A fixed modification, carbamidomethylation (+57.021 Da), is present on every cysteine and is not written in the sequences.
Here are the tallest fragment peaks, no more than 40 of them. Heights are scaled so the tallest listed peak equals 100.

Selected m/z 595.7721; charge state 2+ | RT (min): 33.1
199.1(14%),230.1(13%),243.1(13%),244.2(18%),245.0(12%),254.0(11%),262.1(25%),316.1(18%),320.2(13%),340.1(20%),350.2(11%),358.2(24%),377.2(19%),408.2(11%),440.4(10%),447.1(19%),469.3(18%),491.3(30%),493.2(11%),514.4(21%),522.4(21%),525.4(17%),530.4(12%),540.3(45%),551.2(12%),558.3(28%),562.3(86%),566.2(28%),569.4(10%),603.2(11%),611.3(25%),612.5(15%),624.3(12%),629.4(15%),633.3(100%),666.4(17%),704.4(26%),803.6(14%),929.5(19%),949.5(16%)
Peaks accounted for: y2 262.1 | y3 377.2 | y4 491.3 | y5 562.3 | y6 633.3 | y7 704.4 | b2 243.1 | b3 358.2 | b5 558.3 | b6 629.4 | b9 929.5 | y2-H2O 244.2 | b3-H2O 340.1 | b4-H2O 469.3 | b5-H2O 540.3 | b6-H2O 611.3
Peptide: ELDEAAANDSR, near certain
Modified residues: none | Monoisotopic mass: 1189.5211 Da | Precursor mass error: +7.2 ppm | Share of listed intensity explained: 60% | Bond coverage: 8 of 10 | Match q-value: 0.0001 | Precursor neutral mass: 1189.530 Da | Residues whose order the peaks leave open: E1-L2, S10-R11

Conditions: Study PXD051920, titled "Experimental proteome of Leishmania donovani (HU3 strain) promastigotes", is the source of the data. The analysed material came from Leishmania donovani. Protein digestion was performed with trypsin. Acquired on LTQ Orbitrap Velos. Fragment masses are of low resolution, good to about 0.5 m/z.